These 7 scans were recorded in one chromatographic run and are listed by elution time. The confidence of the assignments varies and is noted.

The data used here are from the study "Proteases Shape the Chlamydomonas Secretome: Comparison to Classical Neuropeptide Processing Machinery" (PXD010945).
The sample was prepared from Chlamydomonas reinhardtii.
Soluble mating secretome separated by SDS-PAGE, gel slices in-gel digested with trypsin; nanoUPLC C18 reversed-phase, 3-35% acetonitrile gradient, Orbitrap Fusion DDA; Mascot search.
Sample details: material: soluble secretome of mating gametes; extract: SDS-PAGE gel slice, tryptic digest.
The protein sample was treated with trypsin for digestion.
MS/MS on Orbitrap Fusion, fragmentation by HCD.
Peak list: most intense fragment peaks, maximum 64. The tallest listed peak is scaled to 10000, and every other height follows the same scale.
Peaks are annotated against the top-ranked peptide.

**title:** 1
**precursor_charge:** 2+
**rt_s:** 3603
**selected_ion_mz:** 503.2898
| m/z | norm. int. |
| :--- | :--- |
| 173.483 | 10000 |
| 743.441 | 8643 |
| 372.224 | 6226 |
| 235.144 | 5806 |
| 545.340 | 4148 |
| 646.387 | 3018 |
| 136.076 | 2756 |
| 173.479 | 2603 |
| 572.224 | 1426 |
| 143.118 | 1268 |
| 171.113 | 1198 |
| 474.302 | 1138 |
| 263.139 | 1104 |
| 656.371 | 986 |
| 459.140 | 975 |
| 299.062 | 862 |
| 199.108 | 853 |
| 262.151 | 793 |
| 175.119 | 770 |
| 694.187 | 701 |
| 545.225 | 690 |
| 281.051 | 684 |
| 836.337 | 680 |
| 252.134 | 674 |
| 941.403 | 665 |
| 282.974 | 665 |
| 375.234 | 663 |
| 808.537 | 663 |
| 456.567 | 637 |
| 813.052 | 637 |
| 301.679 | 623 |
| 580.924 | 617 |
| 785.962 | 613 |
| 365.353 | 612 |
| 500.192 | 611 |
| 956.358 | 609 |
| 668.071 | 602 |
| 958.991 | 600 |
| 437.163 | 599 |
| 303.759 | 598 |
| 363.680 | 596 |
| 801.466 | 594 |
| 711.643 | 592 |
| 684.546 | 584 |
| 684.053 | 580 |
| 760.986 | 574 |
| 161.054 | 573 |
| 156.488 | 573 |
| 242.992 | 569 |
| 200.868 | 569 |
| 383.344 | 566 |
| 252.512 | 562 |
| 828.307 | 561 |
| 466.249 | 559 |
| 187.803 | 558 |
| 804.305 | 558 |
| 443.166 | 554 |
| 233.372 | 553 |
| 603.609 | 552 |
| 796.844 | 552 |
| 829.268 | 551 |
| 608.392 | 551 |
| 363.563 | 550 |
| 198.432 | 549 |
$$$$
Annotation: 175.12 y1; 262.15 y2; 375.23 y3; 474.30 y4; 545.34 y5; 646.39 y6; 743.44 y7; 372.22 y7++; 263.14 b2; 235.14 a2; 143.12 internal AV-CO; 171.11 internal AV; 199.11 internal PT; 136.08 imm(Y)
Possible sequences:
1. YVPTAVLSR (99%)
Modified residues: none
Theoretical neutral mass: 1004.5655 Da
Error: -0.4 ppm

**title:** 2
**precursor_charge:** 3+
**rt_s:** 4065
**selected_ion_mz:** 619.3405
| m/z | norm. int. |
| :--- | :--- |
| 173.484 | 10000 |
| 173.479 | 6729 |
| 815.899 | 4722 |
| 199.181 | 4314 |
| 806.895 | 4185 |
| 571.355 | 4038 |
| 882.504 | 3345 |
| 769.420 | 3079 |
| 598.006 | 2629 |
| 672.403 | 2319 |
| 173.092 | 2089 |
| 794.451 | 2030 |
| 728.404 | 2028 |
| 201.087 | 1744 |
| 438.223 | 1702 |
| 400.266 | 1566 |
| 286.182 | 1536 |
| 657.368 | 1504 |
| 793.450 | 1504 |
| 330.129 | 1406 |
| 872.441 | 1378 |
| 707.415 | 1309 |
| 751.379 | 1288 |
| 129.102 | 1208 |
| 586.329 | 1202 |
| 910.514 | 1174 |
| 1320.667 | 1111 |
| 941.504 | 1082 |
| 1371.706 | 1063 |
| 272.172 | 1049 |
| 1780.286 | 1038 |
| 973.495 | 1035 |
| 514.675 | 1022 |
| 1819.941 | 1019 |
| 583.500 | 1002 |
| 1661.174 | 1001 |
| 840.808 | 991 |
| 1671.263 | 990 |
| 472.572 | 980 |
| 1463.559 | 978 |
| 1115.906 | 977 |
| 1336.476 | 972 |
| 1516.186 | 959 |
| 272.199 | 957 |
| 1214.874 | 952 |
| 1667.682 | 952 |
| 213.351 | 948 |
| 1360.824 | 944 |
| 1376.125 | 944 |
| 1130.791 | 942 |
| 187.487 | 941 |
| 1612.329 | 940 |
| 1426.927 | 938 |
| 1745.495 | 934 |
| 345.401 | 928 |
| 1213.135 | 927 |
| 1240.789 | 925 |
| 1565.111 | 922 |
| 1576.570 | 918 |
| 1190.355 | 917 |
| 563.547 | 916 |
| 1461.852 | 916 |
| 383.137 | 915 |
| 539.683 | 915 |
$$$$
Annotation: 272.17 y2; 400.27 y3; 586.33 y5; 657.37 y6; 728.40 y7; 438.22 y8++; 769.42 b8; 882.50 b9; 910.51 y9-CH4SO; 598.01 precursor-CH4SO+++
Possible sequences:
1. KAAQLGAEIVM(+15.99)AAADKPR (90%)
Modified residues: oxidation on M11
Theoretical neutral mass: 1854.9986 Da
Error: +0.6 ppm
Source protein: Inositol-1-monophosphatase (CHLRE_02g085900v5, A8I8K4)

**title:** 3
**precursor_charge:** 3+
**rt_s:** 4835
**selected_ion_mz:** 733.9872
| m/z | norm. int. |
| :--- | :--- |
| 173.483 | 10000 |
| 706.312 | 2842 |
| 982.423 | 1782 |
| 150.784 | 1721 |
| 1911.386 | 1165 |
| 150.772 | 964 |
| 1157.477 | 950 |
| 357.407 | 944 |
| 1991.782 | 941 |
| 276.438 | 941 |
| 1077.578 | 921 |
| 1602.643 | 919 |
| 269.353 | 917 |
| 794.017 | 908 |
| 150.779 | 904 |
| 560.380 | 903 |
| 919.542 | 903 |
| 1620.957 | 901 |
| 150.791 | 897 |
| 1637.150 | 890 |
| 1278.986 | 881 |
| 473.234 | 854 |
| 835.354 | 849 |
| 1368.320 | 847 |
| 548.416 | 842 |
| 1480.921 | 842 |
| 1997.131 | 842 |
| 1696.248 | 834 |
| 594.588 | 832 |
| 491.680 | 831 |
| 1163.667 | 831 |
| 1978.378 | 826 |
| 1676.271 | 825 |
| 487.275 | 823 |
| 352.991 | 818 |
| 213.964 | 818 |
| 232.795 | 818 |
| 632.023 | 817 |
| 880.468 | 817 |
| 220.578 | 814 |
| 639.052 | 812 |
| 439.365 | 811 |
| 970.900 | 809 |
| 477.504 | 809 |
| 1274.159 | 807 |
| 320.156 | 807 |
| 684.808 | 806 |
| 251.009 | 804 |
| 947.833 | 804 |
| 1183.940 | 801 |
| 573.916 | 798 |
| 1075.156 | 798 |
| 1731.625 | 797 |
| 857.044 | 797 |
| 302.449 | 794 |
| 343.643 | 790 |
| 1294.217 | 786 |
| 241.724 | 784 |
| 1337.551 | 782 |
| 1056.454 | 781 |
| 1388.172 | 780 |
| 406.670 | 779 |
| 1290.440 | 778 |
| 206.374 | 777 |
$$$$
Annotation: 706.31 y6; 835.35 y7; 982.42 y8; 1056.45 y18-NH3++
Possible sequences:
1. AEDNADQLTLM(+15.99)FESSNQDR (60%)
2. something else (40%)

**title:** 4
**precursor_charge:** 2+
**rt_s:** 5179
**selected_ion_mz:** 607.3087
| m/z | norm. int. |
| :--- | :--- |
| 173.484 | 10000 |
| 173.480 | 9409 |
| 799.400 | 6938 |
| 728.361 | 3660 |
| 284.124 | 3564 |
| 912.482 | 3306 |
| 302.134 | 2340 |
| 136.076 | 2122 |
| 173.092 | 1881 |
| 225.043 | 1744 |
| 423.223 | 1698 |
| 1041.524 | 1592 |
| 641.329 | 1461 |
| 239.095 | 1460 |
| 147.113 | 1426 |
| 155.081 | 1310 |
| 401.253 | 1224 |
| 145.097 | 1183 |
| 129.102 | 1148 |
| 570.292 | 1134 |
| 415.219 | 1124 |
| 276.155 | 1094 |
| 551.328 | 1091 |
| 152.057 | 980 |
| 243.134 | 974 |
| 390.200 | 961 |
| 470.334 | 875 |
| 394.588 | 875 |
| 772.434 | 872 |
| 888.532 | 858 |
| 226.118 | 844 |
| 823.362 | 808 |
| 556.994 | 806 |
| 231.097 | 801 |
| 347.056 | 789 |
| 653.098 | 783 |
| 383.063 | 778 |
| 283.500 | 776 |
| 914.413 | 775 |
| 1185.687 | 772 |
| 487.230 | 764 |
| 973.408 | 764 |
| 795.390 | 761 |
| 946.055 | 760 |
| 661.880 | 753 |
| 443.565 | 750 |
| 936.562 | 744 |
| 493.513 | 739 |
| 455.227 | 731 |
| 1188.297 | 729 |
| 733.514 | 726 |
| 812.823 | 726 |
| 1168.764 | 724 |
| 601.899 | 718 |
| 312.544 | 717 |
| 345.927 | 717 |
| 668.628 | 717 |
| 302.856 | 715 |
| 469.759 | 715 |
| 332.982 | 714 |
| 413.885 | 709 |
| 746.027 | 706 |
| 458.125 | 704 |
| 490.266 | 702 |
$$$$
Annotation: 147.11 y1; 276.16 y2; 423.22 y3; 570.29 y4; 641.33 y5; 728.36 y6; 799.40 y7; 912.48 y8; 1041.52 y9; 173.09 b2; 302.13 b3; 415.22 b4; 129.10 y1-H2O; 155.08 b2-H2O; 284.12 b3-H2O; 145.10 a2
Possible sequences:
1. ATEIASAFFEK (99%)
Modified residues: none
Theoretical neutral mass: 1212.6027 Da
Error: +0.2 ppm
Source protein: non-specific serine/threonine protein kinase (CHLRE_06g306800v5, A0A2K3DRH0)

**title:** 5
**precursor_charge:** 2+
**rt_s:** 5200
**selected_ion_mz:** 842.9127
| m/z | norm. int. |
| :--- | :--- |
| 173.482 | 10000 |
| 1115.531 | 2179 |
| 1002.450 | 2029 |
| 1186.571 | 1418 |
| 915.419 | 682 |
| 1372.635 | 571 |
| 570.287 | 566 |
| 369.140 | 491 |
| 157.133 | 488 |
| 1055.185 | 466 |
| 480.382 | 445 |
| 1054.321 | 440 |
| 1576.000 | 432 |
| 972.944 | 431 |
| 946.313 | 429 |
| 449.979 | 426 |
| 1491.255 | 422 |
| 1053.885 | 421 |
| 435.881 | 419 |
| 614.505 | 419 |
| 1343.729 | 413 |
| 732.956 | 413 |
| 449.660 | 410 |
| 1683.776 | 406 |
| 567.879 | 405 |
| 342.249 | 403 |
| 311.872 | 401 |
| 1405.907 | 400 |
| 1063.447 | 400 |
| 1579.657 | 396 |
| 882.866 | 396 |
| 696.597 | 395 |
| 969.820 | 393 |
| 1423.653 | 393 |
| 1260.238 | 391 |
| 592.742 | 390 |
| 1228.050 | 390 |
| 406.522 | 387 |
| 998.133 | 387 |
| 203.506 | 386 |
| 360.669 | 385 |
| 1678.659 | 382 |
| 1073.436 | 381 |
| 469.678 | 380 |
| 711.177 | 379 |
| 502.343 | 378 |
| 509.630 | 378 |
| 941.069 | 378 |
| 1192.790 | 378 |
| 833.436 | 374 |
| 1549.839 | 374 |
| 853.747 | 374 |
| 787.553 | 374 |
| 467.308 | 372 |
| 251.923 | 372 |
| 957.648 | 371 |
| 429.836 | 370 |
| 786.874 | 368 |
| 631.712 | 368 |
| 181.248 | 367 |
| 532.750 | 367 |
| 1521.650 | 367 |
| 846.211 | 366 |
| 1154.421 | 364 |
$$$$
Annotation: 915.42 y7; 1002.45 y8; 1115.53 y9; 1186.57 y10; 1372.64 y12; 570.29 b6; 157.13 a2
Possible sequences:
1. ALQDAALSDEYFVSR (90%)
Modified residues: none
Theoretical neutral mass: 1683.8104 Da
Error: +0.3 ppm
Source protein: Citrate synthase (CHLRE_03g149100v5, A0A2K3DVJ7)

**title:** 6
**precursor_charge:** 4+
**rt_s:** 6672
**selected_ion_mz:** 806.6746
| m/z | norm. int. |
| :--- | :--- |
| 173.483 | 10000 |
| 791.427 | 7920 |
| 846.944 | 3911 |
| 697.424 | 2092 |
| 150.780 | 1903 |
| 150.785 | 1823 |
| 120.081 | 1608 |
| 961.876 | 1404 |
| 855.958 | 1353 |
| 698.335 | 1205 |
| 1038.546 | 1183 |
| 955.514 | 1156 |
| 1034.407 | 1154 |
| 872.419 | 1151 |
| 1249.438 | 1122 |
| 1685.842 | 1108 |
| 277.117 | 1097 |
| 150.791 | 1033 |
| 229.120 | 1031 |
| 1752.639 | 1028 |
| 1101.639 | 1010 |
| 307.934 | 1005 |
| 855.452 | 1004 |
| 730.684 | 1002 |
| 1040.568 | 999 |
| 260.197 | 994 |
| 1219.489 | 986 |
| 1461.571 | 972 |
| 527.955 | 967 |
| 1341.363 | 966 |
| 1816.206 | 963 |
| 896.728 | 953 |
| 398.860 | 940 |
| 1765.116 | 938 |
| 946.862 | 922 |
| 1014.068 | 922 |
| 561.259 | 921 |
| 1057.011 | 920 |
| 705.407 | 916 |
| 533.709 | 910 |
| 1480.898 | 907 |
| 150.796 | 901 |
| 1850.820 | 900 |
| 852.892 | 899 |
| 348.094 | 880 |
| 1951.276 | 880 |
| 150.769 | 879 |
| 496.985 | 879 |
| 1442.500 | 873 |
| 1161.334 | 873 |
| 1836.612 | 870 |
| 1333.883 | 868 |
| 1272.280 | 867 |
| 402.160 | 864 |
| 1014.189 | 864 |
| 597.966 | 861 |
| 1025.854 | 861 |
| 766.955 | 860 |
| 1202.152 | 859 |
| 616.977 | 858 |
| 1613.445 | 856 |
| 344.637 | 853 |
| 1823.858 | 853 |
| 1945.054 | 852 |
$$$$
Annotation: 260.20 y2; 697.42 y6; 791.43 y15++; 527.96 y15+++; 855.45 y16++; 955.51 y18++; 698.34 b7; 1038.55 b11; 846.94 y16-NH3++; 120.08 imm(F); 855.96 y16++ isotope
Possible sequences:
1. VDPVTGEIAGVFESIQPSDTDLGAKPPKDIK (60%)
2. something else (40%)

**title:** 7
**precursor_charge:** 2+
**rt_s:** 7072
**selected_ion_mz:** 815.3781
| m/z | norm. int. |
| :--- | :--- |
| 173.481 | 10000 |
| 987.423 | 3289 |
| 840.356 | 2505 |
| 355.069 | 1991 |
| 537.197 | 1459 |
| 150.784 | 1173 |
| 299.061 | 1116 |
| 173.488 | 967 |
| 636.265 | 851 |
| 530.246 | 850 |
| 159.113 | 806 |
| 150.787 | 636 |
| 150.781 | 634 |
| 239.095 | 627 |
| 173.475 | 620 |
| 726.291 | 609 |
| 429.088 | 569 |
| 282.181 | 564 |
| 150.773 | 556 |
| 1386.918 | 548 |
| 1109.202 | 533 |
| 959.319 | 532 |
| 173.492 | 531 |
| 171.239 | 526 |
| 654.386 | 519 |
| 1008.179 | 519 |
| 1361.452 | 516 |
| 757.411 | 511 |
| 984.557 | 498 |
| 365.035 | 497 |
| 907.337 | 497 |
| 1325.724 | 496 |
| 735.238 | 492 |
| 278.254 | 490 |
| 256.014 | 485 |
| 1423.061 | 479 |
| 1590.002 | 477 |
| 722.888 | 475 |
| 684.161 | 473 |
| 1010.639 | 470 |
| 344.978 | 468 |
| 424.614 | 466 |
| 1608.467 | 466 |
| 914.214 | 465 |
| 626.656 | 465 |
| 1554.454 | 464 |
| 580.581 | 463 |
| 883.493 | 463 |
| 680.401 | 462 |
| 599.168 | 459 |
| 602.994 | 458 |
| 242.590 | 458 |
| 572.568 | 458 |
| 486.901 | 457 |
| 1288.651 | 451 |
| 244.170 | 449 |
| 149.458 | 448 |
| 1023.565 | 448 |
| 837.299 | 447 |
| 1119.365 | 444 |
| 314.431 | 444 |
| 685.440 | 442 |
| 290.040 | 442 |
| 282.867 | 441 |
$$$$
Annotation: 537.20 y4; 636.27 y5; 840.36 y7; 987.42 y8; 530.25 b5; 282.18 b3-H2O; 159.11 a2
Possible sequences:
1. VSIDDIFGFVC(+57.02)DDK (90%)
Modified residues: carbamidomethylation on C11
Theoretical neutral mass: 1628.7392 Da
Error: +1.5 ppm
Source protein: Uncharacterized protein (CHLRE_14g623000v5, A0A2K3CY49)